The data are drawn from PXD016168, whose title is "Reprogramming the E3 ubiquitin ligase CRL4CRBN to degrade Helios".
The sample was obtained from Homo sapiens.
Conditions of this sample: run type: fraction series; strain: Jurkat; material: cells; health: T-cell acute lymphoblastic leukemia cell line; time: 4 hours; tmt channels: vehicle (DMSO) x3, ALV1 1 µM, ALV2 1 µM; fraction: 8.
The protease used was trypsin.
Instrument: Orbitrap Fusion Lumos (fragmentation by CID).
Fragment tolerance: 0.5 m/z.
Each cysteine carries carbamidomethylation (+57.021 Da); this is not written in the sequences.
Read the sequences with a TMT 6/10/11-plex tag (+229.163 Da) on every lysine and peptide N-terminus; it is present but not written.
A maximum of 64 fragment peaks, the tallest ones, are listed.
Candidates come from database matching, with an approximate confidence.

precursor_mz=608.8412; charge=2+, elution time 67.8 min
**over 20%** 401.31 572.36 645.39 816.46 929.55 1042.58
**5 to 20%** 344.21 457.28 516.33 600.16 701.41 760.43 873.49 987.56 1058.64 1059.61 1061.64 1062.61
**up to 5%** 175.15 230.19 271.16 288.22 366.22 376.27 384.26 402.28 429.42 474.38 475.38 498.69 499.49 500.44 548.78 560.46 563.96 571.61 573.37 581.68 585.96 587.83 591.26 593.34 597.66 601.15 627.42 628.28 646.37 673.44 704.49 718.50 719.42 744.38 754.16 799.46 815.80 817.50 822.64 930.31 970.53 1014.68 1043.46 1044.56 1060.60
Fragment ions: 816.46 = b5, 401.31 = y3, 572.36 = b3, 645.39 = y5, 929.55 = b6, 1042.58 = b7, 600.16 = parent-H2O++, 516.33 = y4, 701.41 = b4, 873.49 = y7, 344.21 = b1, 760.43 = y6, 457.28 = b2, 573.37 = b3 isotope, 175.15 = y1, 271.16 = y2-NH3, 429.42 = a2, 817.50 = b5 isotope, 627.42 = y5-H2O, 646.37 = y5 isotope, 1043.46 = b7 isotope, 402.28 = y3 isotope
Best candidate: NLDEDLIR, probability 98%
Modifications: only the fixed ones; Precursor error: +1.3 ppm; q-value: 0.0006; Observed mass: 1215.668 Da; Specificity: one end was not made by the enzyme; Order not fixed by the main ion series: none